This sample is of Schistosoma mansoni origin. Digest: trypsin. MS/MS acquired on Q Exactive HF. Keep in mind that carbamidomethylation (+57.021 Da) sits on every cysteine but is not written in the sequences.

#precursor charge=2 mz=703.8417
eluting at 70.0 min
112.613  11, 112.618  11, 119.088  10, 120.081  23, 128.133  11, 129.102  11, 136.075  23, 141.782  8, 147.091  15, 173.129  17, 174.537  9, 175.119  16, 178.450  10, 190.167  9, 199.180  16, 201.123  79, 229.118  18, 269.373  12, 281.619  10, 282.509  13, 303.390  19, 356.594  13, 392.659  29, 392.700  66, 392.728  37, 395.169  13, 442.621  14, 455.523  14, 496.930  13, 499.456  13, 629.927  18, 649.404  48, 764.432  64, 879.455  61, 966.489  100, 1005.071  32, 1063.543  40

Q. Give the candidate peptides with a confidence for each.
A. DLDPSN[Deamidated]DLTFLR
Confidence in the match: very strong, 99%

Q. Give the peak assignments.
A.
y1	175.119
y5	649.404
y6	764.432
y7	879.455
y8	966.489
y9	1063.543
b2	229.118
a2	201.123
imm(F)	120.081

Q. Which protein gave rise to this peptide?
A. Dynein light chain roadblock (Q15ET8), residues 59 to 70.

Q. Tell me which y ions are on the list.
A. y1, y5, y6, y7, y8 and y9.

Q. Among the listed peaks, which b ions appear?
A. b2.